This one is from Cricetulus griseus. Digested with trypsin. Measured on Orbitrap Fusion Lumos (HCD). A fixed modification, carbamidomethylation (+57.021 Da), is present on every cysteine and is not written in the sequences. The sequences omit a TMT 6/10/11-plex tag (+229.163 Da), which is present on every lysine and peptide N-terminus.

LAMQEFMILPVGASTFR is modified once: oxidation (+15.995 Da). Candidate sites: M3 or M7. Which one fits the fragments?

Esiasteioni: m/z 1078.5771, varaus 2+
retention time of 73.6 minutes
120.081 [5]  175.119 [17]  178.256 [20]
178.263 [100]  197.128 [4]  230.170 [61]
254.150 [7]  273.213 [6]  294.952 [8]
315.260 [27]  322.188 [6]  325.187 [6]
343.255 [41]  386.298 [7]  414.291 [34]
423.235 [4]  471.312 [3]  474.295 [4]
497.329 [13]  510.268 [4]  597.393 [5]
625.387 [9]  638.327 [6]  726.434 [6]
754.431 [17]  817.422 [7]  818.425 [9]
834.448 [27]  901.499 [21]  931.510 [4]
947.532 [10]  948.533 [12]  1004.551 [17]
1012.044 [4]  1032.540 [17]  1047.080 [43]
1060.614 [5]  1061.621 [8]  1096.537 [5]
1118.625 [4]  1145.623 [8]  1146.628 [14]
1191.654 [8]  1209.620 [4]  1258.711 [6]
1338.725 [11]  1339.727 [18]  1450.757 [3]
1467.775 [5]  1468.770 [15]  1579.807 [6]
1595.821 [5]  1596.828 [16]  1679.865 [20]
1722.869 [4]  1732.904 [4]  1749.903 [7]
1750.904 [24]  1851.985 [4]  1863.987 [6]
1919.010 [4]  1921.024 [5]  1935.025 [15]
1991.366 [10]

The modification is located at M3, i.e. LAM[Oxidation]QEFMILPVGASTFR. Putting the modification on M3 matches b5 at 818.425, y11 at 1191.654 and y12 at 1338.725; putting it on M7 does not.

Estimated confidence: almost certain, 99%
Peak labels:
* 120.081 = Imm-F
* 175.119 = y1
* 230.170 = tag ion
* 254.150 = internal PVG
* 315.260 = a1
* 322.188 = y2
* 325.187 = internal PVGA
* 343.255 = b1
* 386.298 = a2
* 414.291 = b2
* 423.235 = y3
* 497.329 = b3-CH4SO
* 510.268 = y4
* 625.387 = b4-CH4SO
* 638.327 = y6
* 754.431 = b5-CH4SO
* 817.422 = y8-NH3
* 818.425 = b5
* 834.448 = y8
* 901.499 = b6-CH4SO
* 947.532 = y9
* 948.533 = y9+i
* 1032.540 = b7-CH4SO
* 1060.614 = y10
* 1096.537 = b7
* 1145.623 = b8-CH4SO
* 1191.654 = y11
* 1209.620 = b8
* 1258.711 = b9-CH4SO
* 1338.725 = y12
* 1467.775 = y13
* 1595.821 = y14
* 1749.903 = y16-CH4SO